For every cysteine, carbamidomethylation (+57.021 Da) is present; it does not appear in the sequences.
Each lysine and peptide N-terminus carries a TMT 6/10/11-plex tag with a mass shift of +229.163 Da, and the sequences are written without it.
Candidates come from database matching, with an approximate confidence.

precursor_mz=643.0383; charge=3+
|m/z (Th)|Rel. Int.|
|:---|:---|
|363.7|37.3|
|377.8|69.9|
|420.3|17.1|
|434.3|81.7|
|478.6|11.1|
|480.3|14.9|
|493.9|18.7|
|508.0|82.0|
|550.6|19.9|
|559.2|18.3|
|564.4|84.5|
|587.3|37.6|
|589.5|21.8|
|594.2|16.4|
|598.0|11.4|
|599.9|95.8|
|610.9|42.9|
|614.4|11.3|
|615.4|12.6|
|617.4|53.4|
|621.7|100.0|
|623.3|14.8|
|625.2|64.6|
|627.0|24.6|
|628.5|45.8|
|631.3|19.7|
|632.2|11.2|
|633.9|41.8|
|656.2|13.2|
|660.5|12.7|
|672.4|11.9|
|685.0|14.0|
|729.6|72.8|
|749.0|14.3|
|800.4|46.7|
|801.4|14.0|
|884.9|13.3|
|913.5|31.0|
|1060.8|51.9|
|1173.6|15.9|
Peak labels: y4 at 559.2, y5 +L at 672.4, y6 +G at 729.6, y7 +A at 800.4, y8 +L at 913.5, y9 +F at 1060.8, y10 +L at 1173.6, y10++ at 587.3, y11++ +H at 656.2, b2 +LH at 480.3, b3 +H at 617.4, b4++ +H at 377.8, b5++ +L at 434.3, b6++ +F at 508.0, b7++ +L at 564.4, b8++ +A at 599.9, b9++ +G at 628.5, b10++ +L at 685.0, b11++ +Q at 749.0, a3 at 589.5, y7 13C at 801.4
Top hit: LHHHLFLAGLQQQR (prob. 99%)
Modified residues: only the fixed ones | Formula: C85[13C]4H140N27[15N]O20 | Theoretical neutral mass: 1926.0903 Da | Precursor mass error: +1.4 ppm | Matched intensity: 64% | Backbone bonds with an ion: 10 of 13 | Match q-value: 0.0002 | From protein: Histone deacetylase 7 (HDAC7, Q8WUI4) | Protein positions: 28-41 | Order not shown by the fragments: L1-H2, Q12-R14

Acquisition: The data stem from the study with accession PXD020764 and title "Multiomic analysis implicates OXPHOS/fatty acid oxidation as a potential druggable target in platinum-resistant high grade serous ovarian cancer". The sample is from Homo sapiens. Experimental condition: material: cells; health: high grade serous ovarian cancer; extract: acetyl-lysine peptide enrichment (acetylome); multiplexed conditions: cell line pairs (platinum-sensitive and resistant), carboplatin 8 h, 24 h or vehicle, plus bridge channel. Digested with trypsin. Mass spectrometer: Orbitrap Fusion. Fragmentation method: CID. Fragment masses are of low resolution, good to about 0.5 m/z.